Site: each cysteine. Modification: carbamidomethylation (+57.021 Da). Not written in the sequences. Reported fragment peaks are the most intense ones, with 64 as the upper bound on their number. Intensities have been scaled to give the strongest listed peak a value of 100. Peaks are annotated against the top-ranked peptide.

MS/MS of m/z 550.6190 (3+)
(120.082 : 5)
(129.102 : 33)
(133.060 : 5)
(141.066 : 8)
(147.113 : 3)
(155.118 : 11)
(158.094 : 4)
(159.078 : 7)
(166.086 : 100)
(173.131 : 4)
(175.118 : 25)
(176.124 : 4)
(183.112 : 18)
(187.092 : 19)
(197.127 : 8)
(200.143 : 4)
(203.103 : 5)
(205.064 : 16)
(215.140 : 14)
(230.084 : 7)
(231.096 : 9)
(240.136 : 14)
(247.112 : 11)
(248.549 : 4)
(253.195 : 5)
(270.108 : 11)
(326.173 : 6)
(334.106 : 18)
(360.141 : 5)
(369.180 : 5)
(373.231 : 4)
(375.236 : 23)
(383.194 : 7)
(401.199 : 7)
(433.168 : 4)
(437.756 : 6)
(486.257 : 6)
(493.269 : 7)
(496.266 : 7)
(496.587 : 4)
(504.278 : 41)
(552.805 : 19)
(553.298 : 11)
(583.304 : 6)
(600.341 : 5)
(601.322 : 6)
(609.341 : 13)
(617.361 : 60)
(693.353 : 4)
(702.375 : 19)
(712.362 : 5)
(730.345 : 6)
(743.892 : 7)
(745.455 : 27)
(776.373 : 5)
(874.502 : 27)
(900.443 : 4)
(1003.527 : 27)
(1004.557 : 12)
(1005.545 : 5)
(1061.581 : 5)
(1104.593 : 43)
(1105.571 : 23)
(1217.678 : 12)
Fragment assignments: [(158.094, "y1-NH3"), (175.118, "y1"), (176.124, "y1 isotope"), (183.112, "b2-CH4SO"), (197.127, "int. IT-H2O"), (203.103, "int. TE-CO"), (205.064, "int. M[Oxidation]G"), (215.140, "int. IT"), (231.096, "int. TE"), (240.136, "b3-CH4SO"), (247.112, "b2"), (334.106, "int. M[Oxidation]GE"), (360.141, "int. TEE"), (369.180, "b4-CH4SO"), (373.231, "y6²⁺"), (375.236, "y3"), (437.756, "y7²⁺"), (493.269, "y8-H2O²⁺"), (504.278, "y4"), (552.805, "y9²⁺"), (600.341, "y5-NH3"), (609.341, "y10²⁺"), (617.361, "y5"), (702.375, "y12²⁺"), (745.455, "y6"), (874.502, "y7"), (1104.593, "y9"), (1217.678, "y10")]
Match: VM[Oxidation]GEITEEKLETVR (99%)
PTMs: oxidation on M2
Chemical formula: C69H120N18O26S
Calculated monoisotopic mass: 1648.8342 Da
Precursor neutral mass: 1648.835 Da

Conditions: The study's record names Streptococcus pneumoniae TIGR4 and Streptococcus pneumoniae D39. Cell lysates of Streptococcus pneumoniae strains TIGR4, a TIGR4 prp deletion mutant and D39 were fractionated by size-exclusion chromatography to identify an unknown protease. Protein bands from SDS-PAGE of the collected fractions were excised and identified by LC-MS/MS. Sample details: strain: TIGR4; genotype: wild type; material: cell lysate; extract: size-exclusion fractions 4-5, >10 kDa, SDS-PAGE band. Digested with trypsin. Spectra from Q Exactive HF.